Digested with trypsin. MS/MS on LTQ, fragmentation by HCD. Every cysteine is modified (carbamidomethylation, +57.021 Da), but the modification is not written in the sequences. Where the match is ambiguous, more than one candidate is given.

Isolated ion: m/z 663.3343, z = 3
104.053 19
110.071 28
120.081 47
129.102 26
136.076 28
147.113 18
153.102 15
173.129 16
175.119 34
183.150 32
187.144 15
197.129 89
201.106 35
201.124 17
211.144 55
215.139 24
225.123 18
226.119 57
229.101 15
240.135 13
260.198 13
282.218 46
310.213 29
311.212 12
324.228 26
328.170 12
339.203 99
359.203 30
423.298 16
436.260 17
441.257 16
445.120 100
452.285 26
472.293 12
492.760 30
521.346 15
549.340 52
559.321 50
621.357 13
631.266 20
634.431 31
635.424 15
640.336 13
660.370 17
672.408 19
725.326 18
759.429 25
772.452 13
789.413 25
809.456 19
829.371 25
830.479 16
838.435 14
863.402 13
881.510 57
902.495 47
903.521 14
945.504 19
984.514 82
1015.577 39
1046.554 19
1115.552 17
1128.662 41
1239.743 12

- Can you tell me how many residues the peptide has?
  Number of residues: 18.

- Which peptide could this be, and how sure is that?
  1. (pyro)-QKEFDPTITDASLSLPSR (very high, 99%)

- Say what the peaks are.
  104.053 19 n/a
110.071 28 n/a
120.081 47 imm F
129.102 26 n/a
136.076 28 n/a
147.113 18 n/a
153.102 15 n/a
173.129 16 n/a
175.119 34 y1
183.150 32 n/a
187.144 15 n/a
197.129 89 n/a
201.106 35 n/a
201.124 17 n/a
211.144 55 n/a
215.139 24 n/a
225.123 18 n/a
226.119 57 n/a
229.101 15 n/a
240.135 13 b2
260.198 13 n/a
282.218 46 n/a
310.213 29 n/a
311.212 12 n/a
324.228 26 n/a
328.170 12 n/a
339.203 99 n/a
359.203 30 y3
423.298 16 n/a
436.260 17 n/a
441.257 16 n/a
445.120 100 n/a
452.285 26 n/a
472.293 12 y4
492.760 30 n/a
521.346 15 n/a
549.340 52 n/a
559.321 50 y5
621.357 13 n/a
631.266 20 b5
634.431 31 n/a
635.424 15 n/a
640.336 13 n/a
660.370 17 n/a
672.408 19 y6
725.326 18 n/a
759.429 25 y7
772.452 13 n/a
789.413 25 n/a
809.456 19 n/a
829.371 25 b7
830.479 16 y8
838.435 14 n/a
863.402 13 n/a
881.510 57 n/a
902.495 47 n/a
903.521 14 n/a
945.504 19 y9
984.514 82 n/a
1015.577 39 n/a
1046.554 19 y10
1115.552 17 n/a
1128.662 41 n/a
1239.743 12 n/a

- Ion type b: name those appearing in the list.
  b2, b5 and b7.

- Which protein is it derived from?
  Caldesmon (CALD1, Q05682), residues 118 to 135.